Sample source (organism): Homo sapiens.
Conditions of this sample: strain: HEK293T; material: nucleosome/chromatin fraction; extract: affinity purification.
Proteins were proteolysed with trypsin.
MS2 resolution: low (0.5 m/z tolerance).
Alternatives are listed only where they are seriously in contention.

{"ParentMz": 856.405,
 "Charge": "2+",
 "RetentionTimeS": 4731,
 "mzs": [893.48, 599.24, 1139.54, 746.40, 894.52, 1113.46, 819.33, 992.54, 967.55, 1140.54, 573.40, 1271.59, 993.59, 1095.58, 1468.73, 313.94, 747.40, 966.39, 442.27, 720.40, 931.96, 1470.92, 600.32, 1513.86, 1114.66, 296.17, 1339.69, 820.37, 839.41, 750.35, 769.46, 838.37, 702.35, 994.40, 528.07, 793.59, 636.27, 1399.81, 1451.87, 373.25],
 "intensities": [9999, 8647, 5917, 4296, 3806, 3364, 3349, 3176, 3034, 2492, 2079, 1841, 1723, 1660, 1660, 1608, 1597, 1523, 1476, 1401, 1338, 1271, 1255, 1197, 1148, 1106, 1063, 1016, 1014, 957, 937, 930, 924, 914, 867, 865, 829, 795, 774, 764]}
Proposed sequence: PTDQMFVFFPEEPK (0.99)
Modifications: none; Calculated mass: 1710.7963 Da; Explained intensity: 81%; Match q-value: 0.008; Protein match: DNA-directed RNA polymerases I, II, and III subunit RPABC1 (POLR2E, P19388); Position in protein: 68-81; Residues whose order the peaks leave open: P1-T2, P10-E11, P13-K14
Fragment annotation: y3 at 373.25, y5 at 599.24, y6 at 746.40, y7 at 893.48, y8 at 992.54, y9 at 1139.54, y10++ at 636.27, y12 at 1513.86, b3 at 313.94, b4 at 442.27, b5 at 573.40, b6 at 720.40, b7 at 819.33, b8 at 966.39, b9 at 1113.46, b11 at 1339.69, b12 at 1468.73, b3-H2O at 296.17, b6-H2O at 702.35, b9-H2O at 1095.58, b12-NH3 at 1451.87, y5 13C at 600.32, y6 13C at 747.40, b7 13C at 820.37, y7 13C at 894.52, y8 13C at 993.59, y9 13C at 1140.54